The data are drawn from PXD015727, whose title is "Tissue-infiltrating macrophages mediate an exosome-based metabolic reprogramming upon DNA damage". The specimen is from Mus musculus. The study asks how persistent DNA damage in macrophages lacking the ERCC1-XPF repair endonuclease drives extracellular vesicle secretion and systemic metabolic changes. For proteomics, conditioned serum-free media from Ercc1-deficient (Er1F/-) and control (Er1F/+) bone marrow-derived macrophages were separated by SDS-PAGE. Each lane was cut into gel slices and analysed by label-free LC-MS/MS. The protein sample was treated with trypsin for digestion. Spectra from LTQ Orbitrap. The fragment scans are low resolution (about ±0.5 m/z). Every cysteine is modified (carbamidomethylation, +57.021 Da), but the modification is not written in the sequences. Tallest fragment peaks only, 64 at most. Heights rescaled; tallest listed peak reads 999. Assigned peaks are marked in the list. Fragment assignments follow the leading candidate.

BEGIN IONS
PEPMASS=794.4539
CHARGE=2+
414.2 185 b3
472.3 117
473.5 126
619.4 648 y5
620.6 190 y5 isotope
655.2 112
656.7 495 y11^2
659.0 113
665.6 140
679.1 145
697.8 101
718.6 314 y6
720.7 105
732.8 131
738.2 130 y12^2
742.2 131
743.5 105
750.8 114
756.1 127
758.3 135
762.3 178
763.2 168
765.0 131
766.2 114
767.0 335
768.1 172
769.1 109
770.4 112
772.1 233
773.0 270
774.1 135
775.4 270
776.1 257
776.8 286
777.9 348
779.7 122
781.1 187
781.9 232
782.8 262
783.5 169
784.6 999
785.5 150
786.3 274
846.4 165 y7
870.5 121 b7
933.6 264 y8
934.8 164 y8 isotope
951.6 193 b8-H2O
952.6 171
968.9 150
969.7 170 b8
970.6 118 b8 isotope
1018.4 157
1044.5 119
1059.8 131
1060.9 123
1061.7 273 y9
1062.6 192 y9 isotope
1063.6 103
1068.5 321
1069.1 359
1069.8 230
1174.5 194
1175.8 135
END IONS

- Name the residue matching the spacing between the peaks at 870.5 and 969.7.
  Delta = 99.2; match: valine (V) (residue mass 99.1).

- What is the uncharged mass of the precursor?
  In daltons, 1586.893, from (m/z − 1.00728) × 2.

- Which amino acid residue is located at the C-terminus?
  R = arginine.

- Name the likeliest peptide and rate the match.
  IYHLQSKVPTFVR (0.99)

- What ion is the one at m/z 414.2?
  Identity of m/z 414.2: b3 - the first 3 residues (IYH), charge 1+.